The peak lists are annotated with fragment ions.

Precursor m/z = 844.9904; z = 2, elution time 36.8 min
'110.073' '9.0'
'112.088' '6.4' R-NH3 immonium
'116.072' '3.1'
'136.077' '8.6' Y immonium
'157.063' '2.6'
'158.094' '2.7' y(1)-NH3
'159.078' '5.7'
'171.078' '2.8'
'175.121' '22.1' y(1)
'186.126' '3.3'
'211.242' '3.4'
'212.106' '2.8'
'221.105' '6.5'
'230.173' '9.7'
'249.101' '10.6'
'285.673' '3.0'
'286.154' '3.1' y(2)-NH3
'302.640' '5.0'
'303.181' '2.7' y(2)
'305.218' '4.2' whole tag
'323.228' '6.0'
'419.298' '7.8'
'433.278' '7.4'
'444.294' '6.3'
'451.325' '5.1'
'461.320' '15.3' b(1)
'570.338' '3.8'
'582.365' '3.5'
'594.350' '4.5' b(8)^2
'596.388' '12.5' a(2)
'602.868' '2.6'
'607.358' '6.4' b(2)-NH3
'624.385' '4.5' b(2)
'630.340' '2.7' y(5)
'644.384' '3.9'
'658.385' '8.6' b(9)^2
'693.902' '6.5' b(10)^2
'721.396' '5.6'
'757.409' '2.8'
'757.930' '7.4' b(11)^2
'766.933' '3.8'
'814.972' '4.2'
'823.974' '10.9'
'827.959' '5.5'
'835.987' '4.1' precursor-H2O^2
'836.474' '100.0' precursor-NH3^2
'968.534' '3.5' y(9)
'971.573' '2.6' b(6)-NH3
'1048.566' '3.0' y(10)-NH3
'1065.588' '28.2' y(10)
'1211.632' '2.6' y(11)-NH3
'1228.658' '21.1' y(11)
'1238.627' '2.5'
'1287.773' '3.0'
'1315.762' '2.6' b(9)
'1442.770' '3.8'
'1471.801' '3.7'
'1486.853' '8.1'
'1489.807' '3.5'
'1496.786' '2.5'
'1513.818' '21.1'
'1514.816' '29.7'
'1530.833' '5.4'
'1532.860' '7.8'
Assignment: [TMTpro]-RYPGPLAQQAQR (near certain)
Modified residues: a TMTpro tag on the N-terminus; Molecular formula: C68[13C]7H122N22[15N]2O20; Calculated mass: 1687.9443 Da; Precursor mass error: +13.0 ppm; Bond coverage: 8 of 11; Source protein: ELAV-like protein 2 (Elavl2, Q60899); Position in protein: 225-236; Species: Mus musculus

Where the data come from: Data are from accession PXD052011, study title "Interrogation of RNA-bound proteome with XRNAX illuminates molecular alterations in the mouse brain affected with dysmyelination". The sample was obtained from Mus musculus. Conditions of this sample: material: whole brain. The protease used was trypsin. Recorded with HCD fragmentation (instrument: Q Exactive HF-X).